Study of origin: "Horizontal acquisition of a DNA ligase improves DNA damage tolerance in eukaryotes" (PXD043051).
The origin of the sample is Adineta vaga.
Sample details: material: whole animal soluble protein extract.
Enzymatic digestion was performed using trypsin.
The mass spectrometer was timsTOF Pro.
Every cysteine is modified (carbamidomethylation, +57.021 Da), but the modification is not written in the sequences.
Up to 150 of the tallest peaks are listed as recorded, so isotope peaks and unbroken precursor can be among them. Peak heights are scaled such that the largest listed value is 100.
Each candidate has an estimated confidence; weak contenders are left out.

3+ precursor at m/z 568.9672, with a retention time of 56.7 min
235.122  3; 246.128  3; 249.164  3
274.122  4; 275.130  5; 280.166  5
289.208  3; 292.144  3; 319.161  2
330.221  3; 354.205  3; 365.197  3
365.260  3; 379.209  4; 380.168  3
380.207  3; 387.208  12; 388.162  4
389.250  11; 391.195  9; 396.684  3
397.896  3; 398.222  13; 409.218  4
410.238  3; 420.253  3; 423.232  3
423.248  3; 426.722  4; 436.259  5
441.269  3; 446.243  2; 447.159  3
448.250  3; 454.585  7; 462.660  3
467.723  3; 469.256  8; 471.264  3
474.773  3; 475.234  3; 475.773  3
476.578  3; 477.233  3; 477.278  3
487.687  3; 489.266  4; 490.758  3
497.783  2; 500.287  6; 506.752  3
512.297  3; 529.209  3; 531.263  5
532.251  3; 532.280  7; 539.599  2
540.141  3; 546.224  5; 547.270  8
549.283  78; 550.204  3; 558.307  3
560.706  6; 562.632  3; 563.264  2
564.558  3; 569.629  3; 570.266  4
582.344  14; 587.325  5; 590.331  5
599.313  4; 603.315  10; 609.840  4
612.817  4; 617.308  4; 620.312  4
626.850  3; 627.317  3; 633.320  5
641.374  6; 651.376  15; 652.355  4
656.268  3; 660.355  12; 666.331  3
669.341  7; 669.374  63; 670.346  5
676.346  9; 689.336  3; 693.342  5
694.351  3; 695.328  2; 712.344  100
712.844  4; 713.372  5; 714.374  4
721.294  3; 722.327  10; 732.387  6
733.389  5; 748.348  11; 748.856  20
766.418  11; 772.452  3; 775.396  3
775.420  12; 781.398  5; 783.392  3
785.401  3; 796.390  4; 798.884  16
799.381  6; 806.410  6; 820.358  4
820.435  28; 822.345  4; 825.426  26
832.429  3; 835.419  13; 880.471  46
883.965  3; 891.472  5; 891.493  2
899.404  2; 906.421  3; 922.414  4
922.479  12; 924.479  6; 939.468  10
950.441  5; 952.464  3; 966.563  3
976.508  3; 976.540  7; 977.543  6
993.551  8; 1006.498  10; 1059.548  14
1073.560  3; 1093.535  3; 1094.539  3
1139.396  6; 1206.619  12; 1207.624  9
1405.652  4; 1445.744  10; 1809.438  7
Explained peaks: y3+ (389.250); internal NIY (391.195); b3+ (398.222); internal HALS (409.218); b4+ (469.256); y4-H2O+ (531.263); y4-NH3+ (532.251); y4+ (549.283); b5+ (582.344); a6+ (641.374); b6+ (669.374); y5-NH3+ (695.328); y5+ (712.344); b7+ (766.418); y6+ (825.426); b8+ (880.471); y7+ (939.468); b9-NH3+ (976.540); b9-NH3+ 13C (977.543); b9+ (993.551)
Best match: FIHALSPNIYCTLR - firm
Chemical formula: C78H121N21O20S
Monoisotopic mass: 1703.8817 Da
Error: -1.2 ppm
Explained intensity: 40%
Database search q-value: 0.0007
Measured neutral mass: 1703.880 Da